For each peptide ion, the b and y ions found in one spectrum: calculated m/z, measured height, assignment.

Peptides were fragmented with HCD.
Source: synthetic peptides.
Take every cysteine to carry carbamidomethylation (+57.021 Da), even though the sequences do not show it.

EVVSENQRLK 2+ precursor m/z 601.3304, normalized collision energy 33
<peaks>
147.113[5%] <y1+>;
229.118[48%] <b2+>;
260.197[2%] <y2+>;
328.187[5%] <b3+>;
329.703[2%] <y5++>;
394.225[3%] <y6++>;
415.219[1%] <b4+>;
416.298[5%] <y3+>;
437.741[26%] <y7++>;
487.275[36%] <y8++>;
536.809[6%] <y9++>;
544.261[1%] <b5+>;
544.357[7%] <y4+>;
658.399[25%] <y5+>;
787.442[21%] <y6+>;
874.474[100%] <y7+>;
942.464[3%] <b8+>;
973.543[62%] <y8+>;
1055.548[2%] <b9+>;
1072.611[1%] <y9+>
</peaks>

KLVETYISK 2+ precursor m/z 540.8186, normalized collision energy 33
<peaks>
147.113[24%] <y1+>;
234.145[62%] <y2+>;
242.186[14%] <b2+>;
341.255[8%] <b3+>;
347.229[24%] <y3+>;
470.297[3%] <b4+>;
510.292[14%] <y4+>;
571.345[5%] <b5+>;
611.340[25%] <y5+>;
734.408[22%] <b6+>;
740.383[36%] <y6+>;
839.451[100%] <y7+>;
847.492[12%] <b7+>;
934.524[7%] <b8+>;
952.535[61%] <y8+>
</peaks>

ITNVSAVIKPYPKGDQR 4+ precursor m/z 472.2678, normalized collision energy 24
<peaks>
175.119[1%] <y1+>;
215.139[21%] <b2+>;
303.178[21%] <y2+>;
329.182[1%] <b3+>;
350.690[2%] <y6++>;
428.250[1%] <b4+>;
432.222[1%] <y7++>;
434.251[1%] <y11+++>;
457.930[2%] <y12+++>;
475.226[2%] <y4+>;
480.749[5%] <y8++>;
486.940[13%] <y13+++>;
519.963[14%] <y14+++>;
528.631[2%] <b15+++>;
544.796[5%] <y9++>;
557.977[73%] <y15+++>;
586.320[10%] <b6+>;
591.660[100%] <y16+++>;
601.338[9%] <y10++>;
603.321[1%] <y5+>;
650.872[11%] <y11++>;
685.388[9%] <b7+>;
686.391[14%] <y12++>;
700.374[2%] <y6+>;
729.907[54%] <y13++>;
779.441[12%] <y14++>;
960.490[4%] <y8+>
</peaks>

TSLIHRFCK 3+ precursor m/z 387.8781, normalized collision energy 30
<peaks>
147.113[27%] <y1+>;
189.087[18%] <b2+>;
305.660[4%] <y4++>;
307.143[13%] <y2+>;
374.190[100%] <y5++>;
430.732[83%] <y6++>;
454.212[10%] <y3+>;
487.274[41%] <y7++>;
530.790[48%] <y8++>;
610.313[26%] <y4+>;
747.372[98%] <y5+>;
860.456[30%] <y6+>
</peaks>

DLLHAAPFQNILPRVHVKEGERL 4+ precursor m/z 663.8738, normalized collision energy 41
<peaks>
132.102[12%] <y1+>;
229.118[28%] <b2+>;
240.134[9%] <b4++>;
288.203[14%] <y2+>;
311.171[11%] <b6++>;
342.202[3%] <b3+>;
359.698[17%] <b7++>;
366.206[8%] <y6++>;
415.740[2%] <y7++>;
417.246[2%] <y3+>;
440.590[1%] <y11+++>;
474.267[39%] <y4+>;
479.261[37%] <b4+>;
484.270[4%] <y8++>;
497.261[3%] <b9++>;
533.804[2%] <y9++>;
550.298[52%] <b5+>;
603.310[37%] <y5+>;
611.854[2%] <y10++>;
621.336[100%] <b6+>;
641.363[2%] <b17+++>;
660.381[89%] <y11++>;
678.053[3%] <y17+++>;
716.923[63%] <y12++>;
718.388[8%] <b7+>;
731.405[31%] <y6+>;
773.465[25%] <y13++>;
830.473[59%] <y7+>;
830.486[59%] <y14++>;
843.478[2%] <b15++>;
846.487[2%] <y22+++>;
865.457[13%] <b8+>;
894.516[22%] <y15++>;
912.007[4%] <b16++>;
967.532[7%] <y8+>;
968.050[10%] <y16++>;
993.515[5%] <b9+>;
1016.576[12%] <y17++>;
1052.095[4%] <y18++>;
1066.600[6%] <y9+>;
1087.613[3%] <y19++>;
1107.558[6%] <b10+>
</peaks>

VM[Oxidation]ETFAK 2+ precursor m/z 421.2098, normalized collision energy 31
<peaks>
147.113[53%] <y1+>;
218.150[25%] <y2+>;
247.111[23%] <b2+>;
365.218[23%] <y3+>;
371.676[11%] <y6++>;
466.266[36%] <y4+>;
595.309[93%] <y5+>;
742.344[100%] <y6+>
</peaks>

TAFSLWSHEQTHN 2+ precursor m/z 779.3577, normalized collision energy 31
<peaks>
133.061[3%] <y1+>;
173.092[52%] <b2+>;
270.120[43%] <y2+>;
320.160[33%] <b3+>;
371.167[23%] <y3+>;
383.167[5%] <y6++>;
407.193[25%] <b4+>;
426.683[5%] <y7++>;
499.226[18%] <y4+>;
519.723[17%] <y8++>;
520.277[7%] <b5+>;
530.248[2%] <b9++>;
576.265[14%] <y9++>;
619.781[28%] <y10++>;
628.269[27%] <y5+>;
693.315[47%] <y11++>;
706.356[9%] <b6+>;
713.331[12%] <b12++>;
728.834[12%] <y12++>;
765.327[41%] <y6+>;
793.388[5%] <b7+>;
852.359[90%] <y7+>;
930.447[6%] <b8+>;
1038.439[100%] <y8+>;
1059.489[11%] <b9+>;
1151.523[22%] <y9+>;
1187.548[12%] <b10+>;
1238.555[36%] <y10+>;
1288.596[18%] <b11+>;
1385.623[13%] <y11+>
</peaks>

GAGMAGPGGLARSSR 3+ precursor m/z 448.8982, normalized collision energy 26
<peaks>
129.066[6%] <b2+>;
175.119[3%] <y1+>;
186.087[10%] <b3+>;
317.128[1%] <b4+>;
388.165[3%] <b5+>;
402.228[1%] <y8++>;
450.754[16%] <y9++>;
479.265[57%] <y10++>;
514.783[100%] <y11++>;
542.272[1%] <b13++>;
580.304[11%] <y12++>;
608.814[46%] <y13++>
</peaks>

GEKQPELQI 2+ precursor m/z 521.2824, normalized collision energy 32
<peaks>
132.102[72%] <y1+>;
187.071[31%] <b2+>;
260.160[35%] <y2+>;
315.166[26%] <b3+>;
335.164[24%] <b6++>;
373.245[8%] <y3+>;
391.706[19%] <b7++>;
428.250[5%] <y7++>;
443.225[100%] <b4+>;
455.735[10%] <b8++>;
540.278[7%] <b5+>;
599.340[39%] <y5+>;
669.320[92%] <b6+>;
727.398[6%] <y6+>;
782.404[98%] <b7+>;
855.493[25%] <y7+>;
910.463[29%] <b8+>
</peaks>

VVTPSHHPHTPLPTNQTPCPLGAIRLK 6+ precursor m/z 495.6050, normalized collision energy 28
<peaks>
147.113[1%] <y1+>;
199.144[22%] <b2+>;
260.197[1%] <y2+>;
265.195[1%] <y4++>;
289.864[1%] <y8+++>;
300.192[5%] <b3+>;
300.713[1%] <y5++>;
329.224[2%] <y6++>;
365.189[1%] <b10+++>;
375.558[21%] <y10+++>;
385.766[1%] <y7++>;
397.540[1%] <b11+++>;
409.241[2%] <y11+++>;
416.298[2%] <y3+>;
428.227[1%] <b8++>;
434.292[26%] <y8++>;
435.235[7%] <b12+++>;
467.586[2%] <b13+++>;
484.277[1%] <b5+>;
489.942[2%] <y13+++>;
501.269[3%] <b14+++>;
514.308[15%] <y9++>;
529.382[3%] <y4+>;
539.283[10%] <b15+++>;
547.281[6%] <b10++>;
562.834[100%] <y10++>;
581.969[2%] <b16+++>;
595.807[1%] <b11++>;
600.419[3%] <y5+>;
613.358[8%] <y11++>;
621.336[1%] <b6+>;
652.349[34%] <b12++>;
657.441[20%] <y6+>;
677.387[1%] <y12++>;
701.346[1%] <b19+++>;
751.399[8%] <b14++>;
758.394[1%] <b7+>;
770.525[4%] <y7+>;
808.421[5%] <b15++>;
867.577[42%] <y8+>;
872.450[1%] <b16++>;
1027.608[1%] <y9+>;
1093.554[1%] <b10+>;
1124.661[1%] <y10+>
</peaks>

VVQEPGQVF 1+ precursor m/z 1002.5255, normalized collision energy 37
<peaks>
166.086[54%] <y1+>;
199.144[73%] <b2+>;
265.155[35%] <y2+>;
327.203[100%] <b3+>;
393.213[7%] <y3+>;
450.235[2%] <y4+>;
456.245[30%] <b4+>;
547.287[69%] <y5+>;
610.320[3%] <b6+>;
738.378[4%] <b7+>
</peaks>

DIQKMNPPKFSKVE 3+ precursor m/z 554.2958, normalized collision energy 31
<peaks>
148.060[100%] <y1+>;
229.118[20%] <b2+>;
247.129[21%] <y2+>;
357.177[10%] <b3+>;
462.256[9%] <y4+>;
466.266[33%] <y8++>;
523.287[16%] <y9++>;
588.808[16%] <y10++>;
600.316[10%] <b10++>;
609.324[14%] <y5+>;
616.312[7%] <b5+>;
652.855[46%] <y11++>;
707.879[38%] <b12++>;
716.884[22%] <y12++>;
730.355[23%] <b6+>;
737.419[6%] <y6+>;
834.472[12%] <y7+>;
931.525[18%] <y8+>
</peaks>

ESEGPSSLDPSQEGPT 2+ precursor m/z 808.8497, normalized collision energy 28
<peaks>
217.082[3%] <b2+>;
217.118[100%] <y2+>;
274.140[36%] <y3+>;
346.124[2%] <b3+>;
403.182[15%] <y4+>;
531.241[8%] <y5+>;
587.231[5%] <b6+>;
618.273[5%] <y6+>;
674.263[5%] <b7+>;
715.326[87%] <y7+>;
787.347[12%] <b8+>;
830.353[28%] <y8+>;
902.374[34%] <b9+>;
943.437[4%] <y9+>;
999.427[2%] <b10+>;
1030.469[4%] <y10+>;
1086.459[2%] <b11+>;
1214.517[10%] <b12+>;
1214.554[10%] <y12+>;
1271.575[5%] <y13+>;
1343.560[12%] <b13+>;
1400.581[12%] <b14+>
</peaks>

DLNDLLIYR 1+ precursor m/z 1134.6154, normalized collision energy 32
<peaks>
175.119[25%] <y1+>;
229.118[9%] <b2+>;
338.182[10%] <y2+>;
343.161[13%] <b3+>;
451.266[6%] <y3+>;
458.188[42%] <b4+>;
564.350[6%] <y4+>;
571.272[36%] <b5+>;
677.434[100%] <y5+>;
684.356[23%] <b6+>;
792.461[6%] <y6+>;
797.440[4%] <b7+>;
906.504[2%] <y7+>;
960.504[1%] <b8+>;
1019.588[51%] <y8+>
</peaks>